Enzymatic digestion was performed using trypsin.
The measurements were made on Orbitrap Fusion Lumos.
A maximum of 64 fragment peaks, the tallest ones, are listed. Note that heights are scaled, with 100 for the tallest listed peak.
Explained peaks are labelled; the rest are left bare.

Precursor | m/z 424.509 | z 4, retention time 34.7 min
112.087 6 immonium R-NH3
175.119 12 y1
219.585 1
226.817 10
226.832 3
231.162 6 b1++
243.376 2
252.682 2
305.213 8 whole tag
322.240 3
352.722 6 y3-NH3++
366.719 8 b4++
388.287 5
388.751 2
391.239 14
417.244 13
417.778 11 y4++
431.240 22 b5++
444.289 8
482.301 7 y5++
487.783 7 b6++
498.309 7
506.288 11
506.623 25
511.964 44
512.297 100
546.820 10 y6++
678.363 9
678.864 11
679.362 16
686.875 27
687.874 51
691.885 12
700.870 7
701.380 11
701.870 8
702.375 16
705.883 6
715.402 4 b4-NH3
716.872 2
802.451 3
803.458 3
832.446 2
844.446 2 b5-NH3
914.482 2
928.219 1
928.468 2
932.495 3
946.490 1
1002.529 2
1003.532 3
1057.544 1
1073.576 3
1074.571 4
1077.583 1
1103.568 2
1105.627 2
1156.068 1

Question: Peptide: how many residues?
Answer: Residue count: 9.

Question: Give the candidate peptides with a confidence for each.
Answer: (tmtpro)-RAAEELNK(tmtpro)R [0.99]

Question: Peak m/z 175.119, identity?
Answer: The identity of the m/z 175.119 peak is y1: the last residue (R), charge 1+.

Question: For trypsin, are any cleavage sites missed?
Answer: The chain stayed uncut after R1 and K8, which makes 2.

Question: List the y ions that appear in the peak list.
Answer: y1, y4, y5 and y6.